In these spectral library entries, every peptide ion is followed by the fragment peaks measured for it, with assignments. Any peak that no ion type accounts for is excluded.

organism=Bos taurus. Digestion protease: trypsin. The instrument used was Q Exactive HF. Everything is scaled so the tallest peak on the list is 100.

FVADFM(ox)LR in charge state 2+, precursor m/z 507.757
72.081 44 <immonium V>
86.097 53 <immonium L/I>
120.081 100 <immonium F>
175.119 10 <y(1)+>
219.149 96 <a(2)+>
247.142 17 <b(2)+>
582.305 7 <y(4)+>
697.331 9 <y(5)+>
704.370 37 <y(6)-CH4SO+>
768.373 36 <y(6)+>
867.448 8 <y(7)+>
P(correct): 99%

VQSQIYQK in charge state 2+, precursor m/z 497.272
72.081 100 <immonium V>
84.081 10 <immonium K-NH3>
86.097 19 <immonium L/I>
101.072 8 <immonium Q>
129.102 16 <y(1)-H2O+>
130.086 9 <y(1)-NH3+>
136.075 9 <immonium Y>
147.112 16 <y(1)+>
200.139 6 <a(2)+>
211.107 19 <b(2)-NH3+>
216.097 10 <internal QS>
228.134 27 <b(2)+>
257.162 5 <y(2)-H2O+>
258.144 5 <y(2)-NH3+>
275.170 8 <y(2)+>
329.180 10 <internal SQI>
438.235 20 <y(3)+>
438.730 17 <y(7)-H2O++>
492.244 4 <internal SQIY>
551.317 9 <y(4)+>
766.412 32 <y(6)+>
877.439 9 <y(7)-NH3+>
P(correct): 99%